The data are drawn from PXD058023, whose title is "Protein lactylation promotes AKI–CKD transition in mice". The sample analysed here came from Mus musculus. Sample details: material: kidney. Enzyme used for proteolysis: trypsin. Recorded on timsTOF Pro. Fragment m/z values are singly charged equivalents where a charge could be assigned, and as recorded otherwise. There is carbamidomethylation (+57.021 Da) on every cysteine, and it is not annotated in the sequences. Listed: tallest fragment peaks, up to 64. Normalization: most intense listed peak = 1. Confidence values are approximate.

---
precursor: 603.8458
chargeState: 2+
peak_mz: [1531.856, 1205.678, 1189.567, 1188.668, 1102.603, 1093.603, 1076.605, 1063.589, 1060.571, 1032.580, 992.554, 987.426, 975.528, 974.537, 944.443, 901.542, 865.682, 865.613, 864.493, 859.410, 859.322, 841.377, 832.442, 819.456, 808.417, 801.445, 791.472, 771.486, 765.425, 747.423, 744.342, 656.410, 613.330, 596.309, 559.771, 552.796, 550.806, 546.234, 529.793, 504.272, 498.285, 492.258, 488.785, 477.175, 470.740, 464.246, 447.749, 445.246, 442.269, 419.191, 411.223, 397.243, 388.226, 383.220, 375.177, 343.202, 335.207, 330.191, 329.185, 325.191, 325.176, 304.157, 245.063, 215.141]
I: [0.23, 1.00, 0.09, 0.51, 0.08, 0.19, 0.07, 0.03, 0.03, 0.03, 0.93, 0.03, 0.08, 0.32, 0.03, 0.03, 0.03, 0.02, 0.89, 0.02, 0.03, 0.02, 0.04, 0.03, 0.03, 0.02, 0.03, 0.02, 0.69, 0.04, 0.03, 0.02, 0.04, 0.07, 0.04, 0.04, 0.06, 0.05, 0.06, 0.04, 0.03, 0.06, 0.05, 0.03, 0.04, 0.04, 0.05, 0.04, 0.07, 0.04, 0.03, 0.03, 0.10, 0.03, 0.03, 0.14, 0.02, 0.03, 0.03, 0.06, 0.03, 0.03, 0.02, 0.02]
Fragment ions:
- 388.226: y3 +NVR
- 765.425: y5 +YK(+86.04)
- 383.220: y5²⁺
- 864.493: y6 +V
- 992.554: y7 +Q
- 1093.603: y8 +T
- 215.141: b2 +LT
- 343.202: b3 +Q
- 442.269: b4 +V
- 819.456: b6 +YK(+86.04)
- 1032.580: b8 +NV
- 975.528: y7-NH3
- 325.191: b3-H2O
- 801.445: b6-H2O
- 791.472: a6
- 329.185: int(K(+86.04)N)
Leading candidate: LTQVYK(+86.04)NVR (prob. 0.90)
Mods: hydroxyisobutyrylation on K6
Elemental formula: C54H91N15O16
Error: +0.2 ppm
Bond coverage: 6 of 8
Protein match: Proteasome activator complex subunit 4 (Psme4, Q5SSW2)
Location: 1494-1502
Measured neutral mass: 1205.677 Da
Stretches of unproven order: Y5-K6, N7-V8